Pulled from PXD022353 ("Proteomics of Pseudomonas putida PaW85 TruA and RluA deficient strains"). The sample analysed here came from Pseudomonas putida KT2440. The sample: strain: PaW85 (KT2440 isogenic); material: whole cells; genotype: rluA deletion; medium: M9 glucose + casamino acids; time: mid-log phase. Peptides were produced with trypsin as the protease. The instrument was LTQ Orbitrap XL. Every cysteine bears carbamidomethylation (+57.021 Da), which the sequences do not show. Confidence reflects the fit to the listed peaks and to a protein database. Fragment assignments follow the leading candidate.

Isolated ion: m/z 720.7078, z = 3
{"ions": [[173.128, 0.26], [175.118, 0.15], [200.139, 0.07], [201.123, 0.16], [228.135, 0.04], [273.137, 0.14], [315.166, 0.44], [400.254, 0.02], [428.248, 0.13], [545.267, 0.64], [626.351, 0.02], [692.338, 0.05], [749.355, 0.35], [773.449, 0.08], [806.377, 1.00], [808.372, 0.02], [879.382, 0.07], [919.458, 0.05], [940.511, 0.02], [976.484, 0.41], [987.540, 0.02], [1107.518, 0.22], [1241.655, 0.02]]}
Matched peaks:
- 175.118: y1 +R
- 545.267: y5
- 273.137: y5^2
- 692.338: y6 +F
- 749.355: y7 +G
- 806.377: y8 +G
- 919.458: y9 +L
- 976.484: y10 +G
- 1107.518: y11 +M
- 201.123: b2 +SL
- 315.166: b3 +N
- 428.248: b4 +L
- 940.511: b9
- 1241.655: b12 +LMG
- 173.128: a2
- 400.254: a4
- 200.139: int LN-28
- 228.135: int LN
- 626.351: int PVTNTL
Rank 1: SLNLPVTNTLMGLGGFPGTDR
ID confidence: very strong, 99%
Elemental formula: C94H154N26O30S | Protein match: Acetolactate synthase (ilvI, Q88DY8) | Species: Pseudomonas putida | Neutral mass: 2159.102 Da | Order not shown by the fragments: S1-L2, P5-T9, P17-D20